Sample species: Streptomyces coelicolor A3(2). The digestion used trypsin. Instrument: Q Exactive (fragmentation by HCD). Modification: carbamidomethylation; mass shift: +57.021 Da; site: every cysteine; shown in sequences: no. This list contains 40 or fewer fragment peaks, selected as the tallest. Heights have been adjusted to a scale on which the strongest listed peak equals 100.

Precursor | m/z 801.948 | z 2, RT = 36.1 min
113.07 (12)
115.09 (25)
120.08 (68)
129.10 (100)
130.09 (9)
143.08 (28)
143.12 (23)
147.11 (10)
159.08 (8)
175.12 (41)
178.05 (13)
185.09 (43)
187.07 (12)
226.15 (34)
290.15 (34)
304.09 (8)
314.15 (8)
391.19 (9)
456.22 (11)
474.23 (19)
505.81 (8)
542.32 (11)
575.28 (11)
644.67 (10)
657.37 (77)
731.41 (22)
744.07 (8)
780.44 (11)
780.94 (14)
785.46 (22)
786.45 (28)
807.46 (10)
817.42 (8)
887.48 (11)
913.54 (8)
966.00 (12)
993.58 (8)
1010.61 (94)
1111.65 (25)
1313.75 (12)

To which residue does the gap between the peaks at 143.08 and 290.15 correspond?
Gap: 147.07 | Match: phenylalanine (F) | Residue mass: 147.07

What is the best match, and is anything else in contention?
(carb)-VFTTTPKKPNSALR
How sure: 0.90
Other candidates: none

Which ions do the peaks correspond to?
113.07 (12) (unassigned)
115.09 (25) (a1)
120.08 (68) (immonium F)
129.10 (100) (unassigned)
130.09 (9) (unassigned)
143.08 (28) (b1)
143.12 (23) (unassigned)
147.11 (10) (unassigned)
159.08 (8) (int. SA)
175.12 (41) (y1)
178.05 (13) (unassigned)
185.09 (43) (unassigned)
187.07 (12) (unassigned)
226.15 (34) (int. PK)
290.15 (34) (b2)
304.09 (8) (unassigned)
314.15 (8) (unassigned)
391.19 (9) (b3)
456.22 (11) (unassigned)
474.23 (19) (b4-H2O)
505.81 (8) (y9++)
542.32 (11) (unassigned)
575.28 (11) (b5-H2O)
644.67 (10) (unassigned)
657.37 (77) (y6)
731.41 (22) (unassigned)
744.07 (8) (unassigned)
780.44 (11) (unassigned)
780.94 (14) (unassigned)
785.46 (22) (y7)
786.45 (28) (unassigned)
807.46 (10) (unassigned)
817.42 (8) (unassigned)
887.48 (11) (unassigned)
913.54 (8) (y8)
966.00 (12) (unassigned)
993.58 (8) (y9-NH3)
1010.61 (94) (y9)
1111.65 (25) (y10)
1313.75 (12) (y12)

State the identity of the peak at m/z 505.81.
m/z 505.81 is identified as y9++, representing the last 9 residues (PKKPNSALR), charge 2+.

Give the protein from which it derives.
Small ribosomal subunit protein uS12 (rpsL, P0A4A3), residues 37 to 50.

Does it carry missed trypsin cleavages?
Missed cleavages: 1; C-terminal to K7.

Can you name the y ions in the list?
y1, y6, y7, y8, y9, y10 and y12.